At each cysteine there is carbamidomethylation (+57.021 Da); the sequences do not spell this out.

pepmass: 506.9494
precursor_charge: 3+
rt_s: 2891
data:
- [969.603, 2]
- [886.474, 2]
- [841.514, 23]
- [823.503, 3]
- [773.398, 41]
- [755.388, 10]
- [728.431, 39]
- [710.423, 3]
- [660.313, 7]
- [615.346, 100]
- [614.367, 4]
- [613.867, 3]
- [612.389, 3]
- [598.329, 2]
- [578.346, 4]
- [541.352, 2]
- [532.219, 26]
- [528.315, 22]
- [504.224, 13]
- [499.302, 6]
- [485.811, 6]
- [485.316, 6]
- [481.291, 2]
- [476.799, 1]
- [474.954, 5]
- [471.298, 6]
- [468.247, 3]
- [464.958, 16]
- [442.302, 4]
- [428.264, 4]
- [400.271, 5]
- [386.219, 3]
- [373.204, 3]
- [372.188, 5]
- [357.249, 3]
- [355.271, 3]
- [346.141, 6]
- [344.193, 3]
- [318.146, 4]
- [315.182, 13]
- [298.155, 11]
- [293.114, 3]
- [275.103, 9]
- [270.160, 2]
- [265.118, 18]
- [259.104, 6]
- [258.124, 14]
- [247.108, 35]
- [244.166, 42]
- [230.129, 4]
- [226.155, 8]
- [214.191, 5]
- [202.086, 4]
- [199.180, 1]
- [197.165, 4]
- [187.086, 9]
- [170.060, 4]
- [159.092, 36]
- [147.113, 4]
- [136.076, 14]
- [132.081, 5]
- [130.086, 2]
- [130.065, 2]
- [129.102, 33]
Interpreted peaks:
147.113: y1
244.166: y2
357.249: y3
471.298: y4
528.315: y5
615.346: y6
728.431: y7
841.514: y8
969.603: y9
578.346: y10(2+)
613.867: y11(2+)
293.114: b2
129.102: y1-18
130.086: y1-17
226.155: y2-18
710.423: y7-18
823.503: y8-18
476.799: y9-17(2+)
275.103: b2-18
346.141: b3-18
532.219: b4-18
660.313: b5-18
773.398: b6-18
886.474: b7-18
265.118: a2
230.129: internal AW-28
258.124: internal AW
259.104: internal SGN
315.182: internal WK
355.271: internal KIL
372.188: internal LSGN
386.219: internal AWK
428.264: internal WKI
442.302: internal KILS
499.302: internal AWKI
541.352: internal WKIL
136.076: immonium Y
159.092: immonium W
614.367: y11(2+) iso1
Proposed peptide: EYAWKILSGNLPK
Estimated probability: 0.99
Mods: none; Calculated monoisotopic mass: 1517.8242 Da; Error: +1.4 ppm; Intensity explained: 76%; Protein: Vacuolar protein sorting-associated protein 53 homolog (VPS53, Q5VIR6); Precursor neutral mass: 1517.826 Da

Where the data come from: Source species: Homo sapiens. Peptides were produced with trypsin as the protease. The experiment used HCD for fragmentation.